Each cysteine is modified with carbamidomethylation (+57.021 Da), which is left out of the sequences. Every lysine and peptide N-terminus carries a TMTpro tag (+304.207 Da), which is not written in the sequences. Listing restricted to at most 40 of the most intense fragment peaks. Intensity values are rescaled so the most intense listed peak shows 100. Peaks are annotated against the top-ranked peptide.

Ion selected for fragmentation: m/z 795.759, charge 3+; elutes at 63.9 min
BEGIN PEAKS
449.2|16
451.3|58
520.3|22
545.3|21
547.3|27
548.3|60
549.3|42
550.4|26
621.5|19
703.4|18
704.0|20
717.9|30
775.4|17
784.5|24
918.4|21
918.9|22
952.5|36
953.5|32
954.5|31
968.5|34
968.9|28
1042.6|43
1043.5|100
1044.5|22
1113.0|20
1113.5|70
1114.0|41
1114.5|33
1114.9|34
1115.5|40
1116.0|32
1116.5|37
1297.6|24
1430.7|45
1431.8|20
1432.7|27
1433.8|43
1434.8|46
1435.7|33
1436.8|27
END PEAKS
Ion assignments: 451.3 y1 +K | 550.4 y2 +V | 621.5 y3 +A | 952.5 y6 +CGN | 545.3 y7^2 +H | 547.3 b3 +GGQ | 1433.8 b11 | 918.9 b15^2 | 968.5 b16^2 +V | 775.4 y5-NH3 | 1434.8 b11 M+1
Match: GGQPYFLTAGHCGNAVK (fairly high)
Mods: only the fixed ones
Molecular formula: C94[13C]14H167N25[15N]4O29S
Bonds covered: 6 of 16

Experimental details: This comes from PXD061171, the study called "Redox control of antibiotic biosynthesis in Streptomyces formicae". The biological material was derived from Streptomyces formicae. Digest: trypsin. These are CID spectra acquired on Orbitrap Eclipse. Fragment m/z values are accurate only to about 0.5.